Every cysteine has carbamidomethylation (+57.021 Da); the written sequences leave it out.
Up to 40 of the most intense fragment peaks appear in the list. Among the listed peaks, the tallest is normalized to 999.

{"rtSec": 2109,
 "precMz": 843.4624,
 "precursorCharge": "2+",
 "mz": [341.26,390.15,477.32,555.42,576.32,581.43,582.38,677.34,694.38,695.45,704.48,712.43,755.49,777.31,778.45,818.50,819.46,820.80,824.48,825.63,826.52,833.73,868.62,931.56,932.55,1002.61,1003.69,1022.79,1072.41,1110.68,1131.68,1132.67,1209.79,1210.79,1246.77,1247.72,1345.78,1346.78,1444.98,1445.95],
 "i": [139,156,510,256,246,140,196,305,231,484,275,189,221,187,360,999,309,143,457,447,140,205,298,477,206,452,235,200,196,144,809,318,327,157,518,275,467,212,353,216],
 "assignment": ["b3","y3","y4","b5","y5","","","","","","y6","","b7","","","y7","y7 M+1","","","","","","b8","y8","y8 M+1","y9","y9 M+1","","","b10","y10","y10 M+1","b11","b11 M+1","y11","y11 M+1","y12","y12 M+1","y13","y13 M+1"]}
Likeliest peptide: LKVVDEAINQVSSQR [very strong]
Modifications: none | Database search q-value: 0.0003 | Peptide ends: one end was not made by the enzyme | Residues whose order the peaks leave open: L1-K2, S13-R15

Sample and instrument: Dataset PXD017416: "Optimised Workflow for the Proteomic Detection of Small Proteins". The material is from Bacillus subtilis subsp. subtilis str. 168. Sample details: strain: 168 trp+; material: cells (intracellular proteins); extract: Arg-C digest; method: LTQ Orbitrap Elite, CID. Fragmentation mode: CID. Expect fragment mass errors of up to 0.5 m/z.